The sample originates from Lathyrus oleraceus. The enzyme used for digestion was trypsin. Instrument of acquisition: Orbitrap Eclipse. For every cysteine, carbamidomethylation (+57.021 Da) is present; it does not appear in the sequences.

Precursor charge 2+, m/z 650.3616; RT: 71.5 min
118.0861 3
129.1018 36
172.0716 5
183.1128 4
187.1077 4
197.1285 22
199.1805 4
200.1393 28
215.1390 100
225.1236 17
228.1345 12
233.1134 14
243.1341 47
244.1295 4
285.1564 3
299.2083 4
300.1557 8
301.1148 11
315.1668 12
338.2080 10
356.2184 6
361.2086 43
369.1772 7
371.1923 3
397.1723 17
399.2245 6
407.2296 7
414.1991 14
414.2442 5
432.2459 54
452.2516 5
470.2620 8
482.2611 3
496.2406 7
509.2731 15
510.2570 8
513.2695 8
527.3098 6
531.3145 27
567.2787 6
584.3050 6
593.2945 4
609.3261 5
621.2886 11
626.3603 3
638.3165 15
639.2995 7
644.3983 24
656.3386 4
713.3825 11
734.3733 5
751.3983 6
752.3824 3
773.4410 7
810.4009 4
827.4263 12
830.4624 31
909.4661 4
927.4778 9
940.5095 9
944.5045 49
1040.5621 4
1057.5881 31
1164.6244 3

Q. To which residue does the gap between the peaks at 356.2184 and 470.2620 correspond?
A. The match is asparagine (N): gap 114.0436, residue mass 114.0429.

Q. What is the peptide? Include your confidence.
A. ELLNGELVAKDV - very strong

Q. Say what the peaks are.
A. 118.09 (y1) | 172.07 (int NG) | 200.14 (int AK) | 215.14 (a2) | 225.12 (b2-H2O) | 228.13 (int LN) | 233.11 (y2) | 243.13 (b2) | 244.13 (int KD) | 285.16 (int LNG) | 299.21 (int VAK) | 300.16 (int GEL) | 301.11 (int NGE) | 315.17 (int AKD) | 338.21 (b3-H2O) | 356.22 (b3) | 361.21 (y3) | 399.22 (int GELV) | 414.20 (int LNGE) | 432.25 (y4) | 452.25 (b4-H2O) | 470.26 (b4) | 509.27 (b5-H2O) | 510.26 (b5-NH3) | 531.31 (y5) | 638.32 (b6-H2O) | 639.30 (b6-NH3) | 644.40 (y6) | 751.40 (b7-H2O) | 752.38 (b7-NH3) | 773.44 (y7) | 830.46 (y8) | 927.48 (y9-NH3) | 944.50 (y9) | 1040.56 (y10-NH3) | 1057.59 (y10) | 1164.62 (b11-H2O)

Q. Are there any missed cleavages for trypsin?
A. The sequence shows 1: after K10.

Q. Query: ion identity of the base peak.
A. m/z 215.1390 is due to a2, that is, the first 2 residues (EL), charge 1+, minus CO.

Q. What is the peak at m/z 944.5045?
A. The ion y9 accounts for m/z 944.5045: the last 9 residues (NGELVAKDV), charge 1+.